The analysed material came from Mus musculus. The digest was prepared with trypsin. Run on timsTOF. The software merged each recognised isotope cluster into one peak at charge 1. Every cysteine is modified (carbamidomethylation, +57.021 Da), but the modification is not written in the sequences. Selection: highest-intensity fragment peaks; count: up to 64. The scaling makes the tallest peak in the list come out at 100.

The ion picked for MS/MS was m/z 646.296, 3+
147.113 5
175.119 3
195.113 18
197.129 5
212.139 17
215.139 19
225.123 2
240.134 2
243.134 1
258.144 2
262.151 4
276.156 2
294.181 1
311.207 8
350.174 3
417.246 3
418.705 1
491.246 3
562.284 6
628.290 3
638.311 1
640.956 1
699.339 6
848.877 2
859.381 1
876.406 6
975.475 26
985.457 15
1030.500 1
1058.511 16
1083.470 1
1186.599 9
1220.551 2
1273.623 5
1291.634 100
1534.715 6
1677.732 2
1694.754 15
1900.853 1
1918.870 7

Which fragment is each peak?
215.139 a2+ | 1694.754 y14+ | 1534.715 y13+ | 562.284 y5+ | 699.339 y6+ | 147.113 y1+ | 491.246 y4+ | 350.174 y6++ | 628.290 b5-H2O+ | 276.156 y2+ | 1677.732 y14-NH3+ | 258.144 y2-H2O+ | 225.123 b2-H2O+ | 1083.470 b9-H2O+ | 243.134 b2+ | 418.705 y7++

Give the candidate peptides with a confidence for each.
  ELCSRPPTCHHASQEK (very strong)

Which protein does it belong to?
Nuclear transcription factor, X-box binding-like 1 (Nfxl1, E9Q8I7), residues 559 to 574.